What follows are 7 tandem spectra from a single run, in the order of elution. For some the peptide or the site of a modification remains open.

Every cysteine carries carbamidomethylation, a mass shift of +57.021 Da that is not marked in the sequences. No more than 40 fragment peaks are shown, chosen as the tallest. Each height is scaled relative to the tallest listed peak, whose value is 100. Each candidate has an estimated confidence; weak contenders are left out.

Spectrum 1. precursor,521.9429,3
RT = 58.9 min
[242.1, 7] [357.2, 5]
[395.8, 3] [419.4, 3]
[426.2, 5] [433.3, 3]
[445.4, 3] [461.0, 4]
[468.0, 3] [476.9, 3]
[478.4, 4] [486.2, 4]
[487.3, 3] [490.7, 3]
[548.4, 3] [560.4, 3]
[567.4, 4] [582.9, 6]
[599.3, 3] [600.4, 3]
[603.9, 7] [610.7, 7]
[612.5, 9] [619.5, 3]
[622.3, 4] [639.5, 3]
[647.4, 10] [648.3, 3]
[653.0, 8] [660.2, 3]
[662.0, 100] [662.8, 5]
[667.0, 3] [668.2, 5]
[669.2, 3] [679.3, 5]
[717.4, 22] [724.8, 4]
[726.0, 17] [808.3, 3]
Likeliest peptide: IQVQDWFSN(deam)GIKK
Probability: 95%
Elemental formula: C72H110N18O21 | Precursor error: -1.5 ppm | Matched intensity: 51% | Order taken from the database: D5-F7, S8-N9, G10-K13
Fragment annotation:
[242.1, 7] [b2] [357.2, 5] [unassigned]
[395.8, 3] [unassigned] [419.4, 3] [unassigned]
[426.2, 5] [unassigned] [433.3, 3] [unassigned]
[445.4, 3] [y4] [461.0, 4] [unassigned]
[468.0, 3] [unassigned] [476.9, 3] [unassigned]
[478.4, 4] [unassigned] [486.2, 4] [unassigned]
[487.3, 3] [unassigned] [490.7, 3] [unassigned]
[548.4, 3] [y9^2+] [560.4, 3] [unassigned]
[567.4, 4] [unassigned] [582.9, 6] [unassigned]
[599.3, 3] [unassigned] [600.4, 3] [unassigned]
[603.9, 7] [unassigned] [610.7, 7] [unassigned]
[612.5, 9] [y10^2+] [619.5, 3] [unassigned]
[622.3, 4] [unassigned] [639.5, 3] [unassigned]
[647.4, 10] [y6] [648.3, 3] [y6 isotope]
[653.0, 8] [unassigned] [660.2, 3] [unassigned]
[662.0, 100] [y11^2+] [662.8, 5] [unassigned]
[667.0, 3] [unassigned] [668.2, 5] [unassigned]
[669.2, 3] [unassigned] [679.3, 5] [unassigned]
[717.4, 22] [unassigned] [724.8, 4] [unassigned]
[726.0, 17] [y12^2+] [808.3, 3] [unassigned]

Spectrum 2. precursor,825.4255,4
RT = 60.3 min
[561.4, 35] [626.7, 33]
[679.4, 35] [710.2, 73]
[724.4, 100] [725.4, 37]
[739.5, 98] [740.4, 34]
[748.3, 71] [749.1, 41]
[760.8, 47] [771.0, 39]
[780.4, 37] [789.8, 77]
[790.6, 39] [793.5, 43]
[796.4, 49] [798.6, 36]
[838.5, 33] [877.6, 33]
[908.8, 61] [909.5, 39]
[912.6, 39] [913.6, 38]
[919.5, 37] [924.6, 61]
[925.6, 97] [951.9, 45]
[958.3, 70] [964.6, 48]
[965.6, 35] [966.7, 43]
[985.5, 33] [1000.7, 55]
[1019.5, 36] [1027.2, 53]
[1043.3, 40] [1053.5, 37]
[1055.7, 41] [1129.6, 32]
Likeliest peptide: SHPSLSTTNQQM(ox)SPIIQSVGSTSSSPALLGIR at M+1
Probability: 90%
Elemental formula: C138H233N41O50S | Matched intensity: 25% | Order taken from the database: S1-N9, Q11-M12, S13-I16, Q17-V19, S21-T22, P26-R32
Fragment annotation:
[561.4, 35] [unassigned] [626.7, 33] [unassigned]
[679.4, 35] [unassigned] [710.2, 73] [unassigned]
[724.4, 100] [unassigned] [725.4, 37] [unassigned]
[739.5, 98] [y7] [740.4, 34] [y7 isotope]
[748.3, 71] [unassigned] [749.1, 41] [unassigned]
[760.8, 47] [unassigned] [771.0, 39] [unassigned]
[780.4, 37] [y16^2+] [789.8, 77] [unassigned]
[790.6, 39] [unassigned] [793.5, 43] [unassigned]
[796.4, 49] [unassigned] [798.6, 36] [unassigned]
[838.5, 33] [unassigned] [877.6, 33] [unassigned]
[908.8, 61] [unassigned] [909.5, 39] [unassigned]
[912.6, 39] [unassigned] [913.6, 38] [unassigned]
[919.5, 37] [unassigned] [924.6, 61] [unassigned]
[925.6, 97] [b9] [951.9, 45] [unassigned]
[958.3, 70] [unassigned] [964.6, 48] [unassigned]
[965.6, 35] [unassigned] [966.7, 43] [unassigned]
[985.5, 33] [y20^2+] [1000.7, 55] [y10]
[1019.5, 36] [unassigned] [1027.2, 53] [b19^2+]
[1043.3, 40] [unassigned] [1053.5, 37] [b10]
[1055.7, 41] [b20^2+] [1129.6, 32] [unassigned]

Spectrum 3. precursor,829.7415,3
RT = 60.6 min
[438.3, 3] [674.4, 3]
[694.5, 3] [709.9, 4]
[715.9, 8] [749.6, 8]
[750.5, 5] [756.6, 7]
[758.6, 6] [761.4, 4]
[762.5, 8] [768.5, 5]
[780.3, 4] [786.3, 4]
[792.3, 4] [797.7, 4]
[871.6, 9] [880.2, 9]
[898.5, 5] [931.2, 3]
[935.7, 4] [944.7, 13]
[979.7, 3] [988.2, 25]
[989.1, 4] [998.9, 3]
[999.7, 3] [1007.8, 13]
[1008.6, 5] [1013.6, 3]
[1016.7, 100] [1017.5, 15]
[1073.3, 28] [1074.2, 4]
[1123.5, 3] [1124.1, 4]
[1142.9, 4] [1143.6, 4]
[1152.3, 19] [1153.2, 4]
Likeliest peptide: LAGTLGSEQDQNFLN(deam)HSGISLER
Probability: 75%
Other contenders: LAGTLGSEQDQN(deam)FLNHSGISLER 15%
Fragment annotation (first sequence):
[438.3, 3] [b5-H2O] [674.4, 3] [y6]
[694.5, 3] [y12^2+] [709.9, 4] [unassigned]
[715.9, 8] [unassigned] [749.6, 8] [unassigned]
[750.5, 5] [unassigned] [756.6, 7] [unassigned]
[758.6, 6] [y13^2+] [761.4, 4] [y7]
[762.5, 8] [unassigned] [768.5, 5] [unassigned]
[780.3, 4] [unassigned] [786.3, 4] [unassigned]
[792.3, 4] [unassigned] [797.7, 4] [unassigned]
[871.6, 9] [unassigned] [880.2, 9] [y15^2+]
[898.5, 5] [unassigned] [931.2, 3] [unassigned]
[935.7, 4] [unassigned] [944.7, 13] [y16^2+]
[979.7, 3] [unassigned] [988.2, 25] [y17^2+]
[989.1, 4] [unassigned] [998.9, 3] [unassigned]
[999.7, 3] [unassigned] [1007.8, 13] [y18-H2O^2+ or y18-NH3^2+]
[1008.6, 5] [unassigned] [1013.6, 3] [y9]
[1016.7, 100] [y18^2+] [1017.5, 15] [unassigned]
[1073.3, 28] [y19^2+] [1074.2, 4] [unassigned]
[1123.5, 3] [y20^2+] [1124.1, 4] [unassigned]
[1142.9, 4] [unassigned] [1143.6, 4] [unassigned]
[1152.3, 19] [y21^2+] [1153.2, 4] [unassigned]

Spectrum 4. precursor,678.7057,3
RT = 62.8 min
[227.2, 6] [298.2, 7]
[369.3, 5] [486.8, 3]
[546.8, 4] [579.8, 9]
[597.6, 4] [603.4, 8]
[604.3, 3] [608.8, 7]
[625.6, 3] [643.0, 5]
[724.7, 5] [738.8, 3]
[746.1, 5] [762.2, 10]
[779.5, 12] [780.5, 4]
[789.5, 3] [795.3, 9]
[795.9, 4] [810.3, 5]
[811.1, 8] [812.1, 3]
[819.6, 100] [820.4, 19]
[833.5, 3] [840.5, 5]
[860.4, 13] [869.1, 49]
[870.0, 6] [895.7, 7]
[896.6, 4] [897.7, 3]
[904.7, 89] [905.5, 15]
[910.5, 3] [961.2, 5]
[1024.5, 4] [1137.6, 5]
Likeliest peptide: ILAVN(deam)GQSIINMPHADIVK
Probability: 90%
Other contenders: ILAVNGQ(deam)SIINMPHADIVK 5%
Elemental formula: C90H152N24O27S | Precursor error: -1.3 ppm | Matched intensity: 71% | Order taken from the database: G6-I9, P13-K19
Fragment annotation (first sequence):
[227.2, 6] [b2] [298.2, 7] [b3]
[369.3, 5] [a4] [486.8, 3] [unassigned]
[546.8, 4] [y15^3+] [579.8, 9] [y16^3+]
[597.6, 4] [unassigned] [603.4, 8] [y17^3+]
[604.3, 3] [unassigned] [608.8, 7] [unassigned]
[625.6, 3] [unassigned] [643.0, 5] [unassigned]
[724.7, 5] [unassigned] [738.8, 3] [unassigned]
[746.1, 5] [unassigned] [762.2, 10] [y14^2+]
[779.5, 12] [y7] [780.5, 4] [y7 isotope]
[789.5, 3] [unassigned] [795.3, 9] [unassigned]
[795.9, 4] [unassigned] [810.3, 5] [unassigned]
[811.1, 8] [unassigned] [812.1, 3] [unassigned]
[819.6, 100] [y15^2+] [820.4, 19] [unassigned]
[833.5, 3] [unassigned] [840.5, 5] [unassigned]
[860.4, 13] [y16-NH3^2+ or y16-H2O^2+] [869.1, 49] [y16^2+]
[870.0, 6] [unassigned] [895.7, 7] [unassigned]
[896.6, 4] [unassigned] [897.7, 3] [unassigned]
[904.7, 89] [y17^2+] [905.5, 15] [unassigned]
[910.5, 3] [y8] [961.2, 5] [y18^2+]
[1024.5, 4] [y9] [1137.6, 5] [y10]

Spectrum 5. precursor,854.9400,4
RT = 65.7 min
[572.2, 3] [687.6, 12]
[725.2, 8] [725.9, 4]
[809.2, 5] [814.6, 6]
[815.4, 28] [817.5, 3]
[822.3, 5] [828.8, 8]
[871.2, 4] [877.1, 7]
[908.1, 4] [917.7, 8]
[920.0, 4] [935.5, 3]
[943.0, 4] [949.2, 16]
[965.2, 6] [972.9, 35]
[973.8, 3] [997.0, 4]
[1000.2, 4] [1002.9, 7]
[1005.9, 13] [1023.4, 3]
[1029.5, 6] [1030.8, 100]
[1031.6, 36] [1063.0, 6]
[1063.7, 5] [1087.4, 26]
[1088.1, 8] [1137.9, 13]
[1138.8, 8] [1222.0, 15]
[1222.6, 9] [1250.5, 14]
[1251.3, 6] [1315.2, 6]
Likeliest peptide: TQTAVASEEGPATLPEAEALLAQHAALRGEVER at M+1
Probability: 70%
Other contenders: TQTAVASEEGPATLPEAEALLAQ(deam)HAALRGEVER 10%
Fragment annotation (first sequence):
[572.2, 3] [unassigned] [687.6, 12] [y19^3+]
[725.2, 8] [y20^3+ or y13^2+] [725.9, 4] [unassigned]
[809.2, 5] [unassigned] [814.6, 6] [unassigned]
[815.4, 28] [unassigned] [817.5, 3] [y15^2+]
[822.3, 5] [unassigned] [828.8, 8] [unassigned]
[871.2, 4] [unassigned] [877.1, 7] [unassigned]
[908.1, 4] [unassigned] [917.7, 8] [unassigned]
[920.0, 4] [unassigned] [935.5, 3] [unassigned]
[943.0, 4] [unassigned] [949.2, 16] [y27^3+]
[965.2, 6] [unassigned] [972.9, 35] [y28^3+]
[973.8, 3] [unassigned] [997.0, 4] [unassigned]
[1000.2, 4] [unassigned] [1002.9, 7] [unassigned]
[1005.9, 13] [unassigned] [1023.4, 3] [unassigned]
[1029.5, 6] [unassigned] [1030.8, 100] [y19^2+]
[1031.6, 36] [unassigned] [1063.0, 6] [unassigned]
[1063.7, 5] [unassigned] [1087.4, 26] [y20^2+]
[1088.1, 8] [unassigned] [1137.9, 13] [y21^2+]
[1138.8, 8] [unassigned] [1222.0, 15] [y23^2+]
[1222.6, 9] [unassigned] [1250.5, 14] [y24^2+]
[1251.3, 6] [unassigned] [1315.2, 6] [unassigned]

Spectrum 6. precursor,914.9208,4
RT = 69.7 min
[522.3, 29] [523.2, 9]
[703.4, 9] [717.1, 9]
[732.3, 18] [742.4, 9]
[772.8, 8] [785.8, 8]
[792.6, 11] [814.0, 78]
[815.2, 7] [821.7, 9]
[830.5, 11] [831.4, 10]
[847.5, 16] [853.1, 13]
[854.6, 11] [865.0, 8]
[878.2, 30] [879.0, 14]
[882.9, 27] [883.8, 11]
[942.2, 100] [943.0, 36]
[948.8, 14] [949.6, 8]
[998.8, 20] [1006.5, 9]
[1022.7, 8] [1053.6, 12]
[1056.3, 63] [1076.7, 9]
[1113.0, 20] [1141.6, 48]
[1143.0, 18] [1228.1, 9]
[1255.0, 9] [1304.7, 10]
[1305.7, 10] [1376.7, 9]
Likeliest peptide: TEPM(ox)AWNETADLGLDIGAQGEALGYRQDDPSYR at M+1
Probability: 65%
Other contenders: TEPM(ox)AWNETADLGLDIGAQGEALGYRQ(deam)DDPSYR 15%; TEPM(ox)AWNETADLGLDIGAQ(deam)GEALGYRQDDPSYR 5%
Fragment annotation (first sequence):
[522.3, 29] [y4] [523.2, 9] [y4 isotope]
[703.4, 9] [unassigned] [717.1, 9] [unassigned]
[732.3, 18] [b6] [742.4, 9] [y20^3+]
[772.8, 8] [unassigned] [785.8, 8] [y13^2+]
[792.6, 11] [unassigned] [814.0, 78] [y14^2+]
[815.2, 7] [unassigned] [821.7, 9] [unassigned]
[830.5, 11] [unassigned] [831.4, 10] [unassigned]
[847.5, 16] [unassigned] [853.1, 13] [unassigned]
[854.6, 11] [unassigned] [865.0, 8] [unassigned]
[878.2, 30] [y15^2+] [879.0, 14] [unassigned]
[882.9, 27] [unassigned] [883.8, 11] [unassigned]
[942.2, 100] [y17^2+] [943.0, 36] [unassigned]
[948.8, 14] [unassigned] [949.6, 8] [unassigned]
[998.8, 20] [y18^2+] [1006.5, 9] [b19-H2O^2+]
[1022.7, 8] [unassigned] [1053.6, 12] [unassigned]
[1056.3, 63] [y19^2+] [1076.7, 9] [unassigned]
[1113.0, 20] [y20^2+] [1141.6, 48] [unassigned]
[1143.0, 18] [unassigned] [1228.1, 9] [unassigned]
[1255.0, 9] [y23^2+] [1304.7, 10] [unassigned]
[1305.7, 10] [unassigned] [1376.7, 9] [unassigned]

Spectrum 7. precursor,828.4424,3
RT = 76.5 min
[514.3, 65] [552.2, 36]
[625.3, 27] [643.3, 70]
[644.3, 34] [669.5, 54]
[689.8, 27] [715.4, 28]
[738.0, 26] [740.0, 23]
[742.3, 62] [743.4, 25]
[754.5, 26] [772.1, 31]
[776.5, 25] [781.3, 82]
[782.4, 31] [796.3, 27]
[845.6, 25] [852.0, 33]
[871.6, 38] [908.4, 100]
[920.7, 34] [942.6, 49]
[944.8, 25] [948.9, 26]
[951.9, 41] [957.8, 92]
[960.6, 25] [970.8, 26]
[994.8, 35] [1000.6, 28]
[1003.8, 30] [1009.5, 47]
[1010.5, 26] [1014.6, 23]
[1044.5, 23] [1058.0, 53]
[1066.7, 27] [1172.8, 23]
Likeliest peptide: (fo)-NGAVSLVINLGSGAFEALVEPVNGK
Probability: 30%
Other contenders: NGAVS(fo)LVINLGSGAFEALVEPVNGK 5%
Fragment annotation (first sequence):
[514.3, 65] [y5] [552.2, 36] [b6-H2O]
[625.3, 27] [y6-H2O] [643.3, 70] [y6]
[644.3, 34] [y6 isotope] [669.5, 54] [unassigned]
[689.8, 27] [unassigned] [715.4, 28] [b15^2+]
[738.0, 26] [y15^2+] [740.0, 23] [unassigned]
[742.3, 62] [y7] [743.4, 25] [y7 isotope]
[754.5, 26] [unassigned] [772.1, 31] [unassigned]
[776.5, 25] [unassigned] [781.3, 82] [unassigned]
[782.4, 31] [unassigned] [796.3, 27] [unassigned]
[845.6, 25] [unassigned] [852.0, 33] [unassigned]
[871.6, 38] [b18^2+] [908.4, 100] [y18^2+ or y9-H2O]
[920.7, 34] [unassigned] [942.6, 49] [unassigned]
[944.8, 25] [unassigned] [948.9, 26] [unassigned]
[951.9, 41] [unassigned] [957.8, 92] [y19^2+]
[960.6, 25] [unassigned] [970.8, 26] [unassigned]
[994.8, 35] [unassigned] [1000.6, 28] [unassigned]
[1003.8, 30] [unassigned] [1009.5, 47] [b10]
[1010.5, 26] [b10 isotope] [1014.6, 23] [unassigned]
[1044.5, 23] [unassigned] [1058.0, 53] [y21^2+]
[1066.7, 27] [unassigned] [1172.8, 23] [unassigned]

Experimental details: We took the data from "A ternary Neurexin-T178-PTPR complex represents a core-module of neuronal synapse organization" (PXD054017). The study covers Mus musculus and Rattus norvegicus. Recorded for this sample: material: brain membrane fraction; treatment: affinity purification with anti-NRX1A; method: Orbitrap Elite, CID top10. The digesting enzyme was trypsin. Fragmentation = CID. The fragment scans are low resolution (about ±0.5 m/z).